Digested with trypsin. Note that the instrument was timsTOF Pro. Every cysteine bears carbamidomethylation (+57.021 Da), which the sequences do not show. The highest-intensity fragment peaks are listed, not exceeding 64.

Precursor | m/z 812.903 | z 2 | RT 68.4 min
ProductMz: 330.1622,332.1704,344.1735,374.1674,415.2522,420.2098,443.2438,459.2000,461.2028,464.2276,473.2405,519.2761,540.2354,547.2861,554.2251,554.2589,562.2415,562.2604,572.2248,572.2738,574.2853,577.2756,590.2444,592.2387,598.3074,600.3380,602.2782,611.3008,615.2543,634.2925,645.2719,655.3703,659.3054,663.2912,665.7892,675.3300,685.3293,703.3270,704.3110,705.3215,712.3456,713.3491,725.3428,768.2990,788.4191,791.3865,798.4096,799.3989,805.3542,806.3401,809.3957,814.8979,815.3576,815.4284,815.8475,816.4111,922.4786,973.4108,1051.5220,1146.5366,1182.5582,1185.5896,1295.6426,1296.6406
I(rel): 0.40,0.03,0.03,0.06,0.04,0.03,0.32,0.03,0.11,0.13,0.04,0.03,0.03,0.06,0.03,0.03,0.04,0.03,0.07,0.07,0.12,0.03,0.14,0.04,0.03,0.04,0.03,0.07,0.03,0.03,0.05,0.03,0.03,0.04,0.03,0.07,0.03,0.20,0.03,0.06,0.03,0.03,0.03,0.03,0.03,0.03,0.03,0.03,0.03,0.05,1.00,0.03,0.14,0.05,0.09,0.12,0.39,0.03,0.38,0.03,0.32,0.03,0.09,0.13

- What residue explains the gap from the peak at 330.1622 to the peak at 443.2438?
  Delta = 113.0816; match: leucine or isoleucine (L/I) (residue mass 113.0841).

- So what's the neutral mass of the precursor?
  First m/z − 1.00728, then × 2: 1623.791 Da.

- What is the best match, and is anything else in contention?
  TDILMELPTFTESK (99%)

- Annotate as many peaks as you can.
  809.3957  y7
330.1622  b3
922.4786  y8
1051.5220  y9
1182.5582  y10
443.2438  b4
703.3270  b6
464.2276  y4
1296.6406  y11 isotope
816.4111  b7
574.2853  b5
1295.6426  y11
611.3008  y5
675.3300  a6
663.2912  internal-PTFTES
473.2405  internal-DILM
415.2522  a4
788.4191  a7
712.3456  y6
791.3865  y7-18